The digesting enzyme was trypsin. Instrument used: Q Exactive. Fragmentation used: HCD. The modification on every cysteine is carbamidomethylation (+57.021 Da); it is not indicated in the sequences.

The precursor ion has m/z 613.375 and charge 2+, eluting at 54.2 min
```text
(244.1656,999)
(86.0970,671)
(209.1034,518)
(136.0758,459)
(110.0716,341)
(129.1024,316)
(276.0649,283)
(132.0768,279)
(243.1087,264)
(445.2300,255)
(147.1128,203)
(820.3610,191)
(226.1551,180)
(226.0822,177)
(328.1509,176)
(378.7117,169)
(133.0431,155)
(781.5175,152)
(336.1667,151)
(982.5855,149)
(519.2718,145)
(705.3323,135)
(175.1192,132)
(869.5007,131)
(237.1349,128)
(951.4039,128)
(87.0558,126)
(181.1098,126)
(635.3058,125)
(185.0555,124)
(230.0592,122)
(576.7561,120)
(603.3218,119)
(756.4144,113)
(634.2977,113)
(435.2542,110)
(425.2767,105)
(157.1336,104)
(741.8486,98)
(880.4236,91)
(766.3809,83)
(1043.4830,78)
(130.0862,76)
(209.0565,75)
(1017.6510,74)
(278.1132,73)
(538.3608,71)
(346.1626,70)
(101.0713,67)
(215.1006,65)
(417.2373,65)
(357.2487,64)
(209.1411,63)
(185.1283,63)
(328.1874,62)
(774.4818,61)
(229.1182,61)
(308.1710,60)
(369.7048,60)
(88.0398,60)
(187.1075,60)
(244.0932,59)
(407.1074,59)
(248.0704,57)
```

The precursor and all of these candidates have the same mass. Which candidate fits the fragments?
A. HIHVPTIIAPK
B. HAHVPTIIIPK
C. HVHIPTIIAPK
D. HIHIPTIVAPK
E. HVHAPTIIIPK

B, peptide HAHVPTIIIPK.

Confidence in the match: 99%
Ions assigned:
immonium L/I: 86.0970
immonium H: 110.0716
y1-H2O: 129.1024
y1-NH3: 130.0862
y1: 147.1128
a2: 181.1098
b2: 209.1034
internal HV-CO: 209.1411
y2-H2O: 226.1551
internal HV: 237.1349
y2: 244.1656
internal AHV: 308.1710
b3-H2O: 328.1509
b3: 346.1626
y3: 357.2487
b7-H2O²⁺: 369.7048
b7²⁺: 378.7117
a4: 417.2373
internal PTII: 425.2767
b8²⁺: 435.2542
b4: 445.2300
internal PTIII: 538.3608
b7: 756.4144
y7: 781.5175
b8: 869.5007
b9: 982.5855
y9: 1017.6510